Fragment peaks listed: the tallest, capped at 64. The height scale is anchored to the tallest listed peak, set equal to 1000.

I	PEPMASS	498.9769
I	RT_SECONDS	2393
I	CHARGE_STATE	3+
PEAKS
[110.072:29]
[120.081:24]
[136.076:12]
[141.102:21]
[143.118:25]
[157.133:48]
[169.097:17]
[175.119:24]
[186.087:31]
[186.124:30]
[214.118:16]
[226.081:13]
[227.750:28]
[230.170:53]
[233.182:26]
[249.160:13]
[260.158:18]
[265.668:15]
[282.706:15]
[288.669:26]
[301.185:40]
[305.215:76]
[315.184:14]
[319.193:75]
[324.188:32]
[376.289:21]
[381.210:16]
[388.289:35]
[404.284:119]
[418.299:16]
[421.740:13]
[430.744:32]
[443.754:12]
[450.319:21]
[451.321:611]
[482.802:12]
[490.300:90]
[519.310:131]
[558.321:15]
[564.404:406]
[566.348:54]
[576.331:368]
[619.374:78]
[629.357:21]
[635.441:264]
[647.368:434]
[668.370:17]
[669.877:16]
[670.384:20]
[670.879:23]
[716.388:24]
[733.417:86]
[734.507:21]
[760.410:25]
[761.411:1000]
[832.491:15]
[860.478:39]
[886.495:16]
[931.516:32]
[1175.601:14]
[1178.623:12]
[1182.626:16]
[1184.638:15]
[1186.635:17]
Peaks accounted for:
- y1 +K[TMTpro], 451.321
- y2 +L, 564.404
- y2^2+, 282.706
- y3 +A, 635.441
- y4 +V, 734.507
- b1 +[TMTpro]-V, 404.284
- b2 +D, 519.310
- b3 +G, 576.331
- b4 +A, 647.368
- b5 +N, 761.411
- b6 +V, 860.478
- b7 +A, 931.516
- b3-H2O, 558.321
- b4-H2O, 629.357
- a1, 376.289
- a4, 619.374
- a5, 733.417
- int. AN, 186.087
- int. NV-CO, 186.124
- int. NV, 214.118
- cleaved tag, 305.215
Proposed sequence: [TMTpro]-VDGANVALK[TMTpro]
Confidence: confident
Not ruled out: nothing close
Calculated mass: 1493.9063 Da; Share of listed intensity explained: 78%; Backbone bonds with an ion: 8 of 8; Taxon: Homo sapiens; Order not shown by the fragments: none

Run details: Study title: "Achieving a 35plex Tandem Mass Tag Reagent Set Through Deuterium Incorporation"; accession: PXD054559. Organism: Homo sapiens. Conditions of this sample: material: cells. Digestion: trypsin. The fragmentation method was HCD.